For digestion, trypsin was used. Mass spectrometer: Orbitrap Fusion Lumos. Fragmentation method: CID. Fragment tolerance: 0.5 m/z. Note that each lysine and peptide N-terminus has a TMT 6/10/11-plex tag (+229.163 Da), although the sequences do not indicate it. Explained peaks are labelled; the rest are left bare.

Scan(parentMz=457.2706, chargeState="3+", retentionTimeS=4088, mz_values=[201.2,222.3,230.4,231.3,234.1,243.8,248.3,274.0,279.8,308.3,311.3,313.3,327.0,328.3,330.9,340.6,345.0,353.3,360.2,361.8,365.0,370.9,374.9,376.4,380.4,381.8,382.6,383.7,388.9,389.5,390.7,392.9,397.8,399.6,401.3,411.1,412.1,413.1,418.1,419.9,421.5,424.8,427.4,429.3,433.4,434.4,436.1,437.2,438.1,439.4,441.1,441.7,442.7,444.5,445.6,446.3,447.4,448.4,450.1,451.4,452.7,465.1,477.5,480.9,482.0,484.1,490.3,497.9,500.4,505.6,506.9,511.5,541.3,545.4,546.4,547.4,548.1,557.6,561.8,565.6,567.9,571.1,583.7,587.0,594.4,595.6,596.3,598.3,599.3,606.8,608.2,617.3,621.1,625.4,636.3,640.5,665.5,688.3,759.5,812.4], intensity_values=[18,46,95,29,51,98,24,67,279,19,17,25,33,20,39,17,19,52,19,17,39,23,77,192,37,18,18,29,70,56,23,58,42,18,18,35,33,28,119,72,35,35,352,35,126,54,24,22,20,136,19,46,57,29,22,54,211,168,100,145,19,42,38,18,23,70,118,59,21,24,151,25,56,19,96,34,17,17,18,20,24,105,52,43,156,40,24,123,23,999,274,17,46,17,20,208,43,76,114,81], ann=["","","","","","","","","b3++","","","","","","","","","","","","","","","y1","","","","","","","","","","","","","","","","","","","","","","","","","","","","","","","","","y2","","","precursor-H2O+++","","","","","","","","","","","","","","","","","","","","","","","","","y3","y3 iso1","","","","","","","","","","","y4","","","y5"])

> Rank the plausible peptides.
GRDFAFAK (confidence 98%)

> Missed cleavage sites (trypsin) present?
1 found, after R2.